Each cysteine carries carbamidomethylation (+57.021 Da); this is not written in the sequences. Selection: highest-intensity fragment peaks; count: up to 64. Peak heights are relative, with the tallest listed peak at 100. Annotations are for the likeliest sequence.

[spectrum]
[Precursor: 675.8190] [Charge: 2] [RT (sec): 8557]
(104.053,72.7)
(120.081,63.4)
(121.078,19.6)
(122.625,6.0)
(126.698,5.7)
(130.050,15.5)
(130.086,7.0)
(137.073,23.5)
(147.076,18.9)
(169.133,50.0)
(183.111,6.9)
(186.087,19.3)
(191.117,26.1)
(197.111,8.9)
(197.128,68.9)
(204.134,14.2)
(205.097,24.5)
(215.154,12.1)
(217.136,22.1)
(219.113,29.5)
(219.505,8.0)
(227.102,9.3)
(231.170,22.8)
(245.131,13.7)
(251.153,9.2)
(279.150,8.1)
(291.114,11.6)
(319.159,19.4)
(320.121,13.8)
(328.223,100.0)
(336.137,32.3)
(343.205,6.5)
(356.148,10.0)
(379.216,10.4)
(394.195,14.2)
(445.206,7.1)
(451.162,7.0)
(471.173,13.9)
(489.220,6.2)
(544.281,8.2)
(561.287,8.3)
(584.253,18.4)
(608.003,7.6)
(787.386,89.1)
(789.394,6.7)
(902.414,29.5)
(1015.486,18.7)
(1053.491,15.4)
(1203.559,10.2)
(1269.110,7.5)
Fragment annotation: 204.134 -> y2, 319.159 -> y3, 561.287 -> y5, 787.386 -> y7, 394.195 -> y7(2+), 902.414 -> y8, 1015.486 -> y9, 1203.559 -> y11, 205.097 -> b2, 336.137 -> b3, 130.086 -> y1-NH3, 356.148 -> internal PEE, 471.173 -> internal DPEE, 584.253 -> internal PEEID, 104.053 -> imm(M), 120.081 -> imm(F)
Assignment: FGMLDPEEIDGK [secure]
Modified residues: none
Share of listed intensity explained: 42%
Backbone bonds with an ion: 8 of 11
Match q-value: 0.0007
Species: Physcomitrium patens
Residues whose order the peaks leave open: P6-E7, E8-I9, G11-K12

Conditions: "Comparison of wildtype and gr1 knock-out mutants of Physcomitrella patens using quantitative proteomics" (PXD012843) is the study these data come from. The sample was sourced from Physcomitrium patens. Experimental condition: material: protonema; treatment: high light; time: 1 h; mixed genotypes: wild type background (plastid roGFP2 sensor line) and gr1 knockout. Proteolytic enzyme: trypsin. The spectra come from Q Exactive, and fragmentation was by HCD.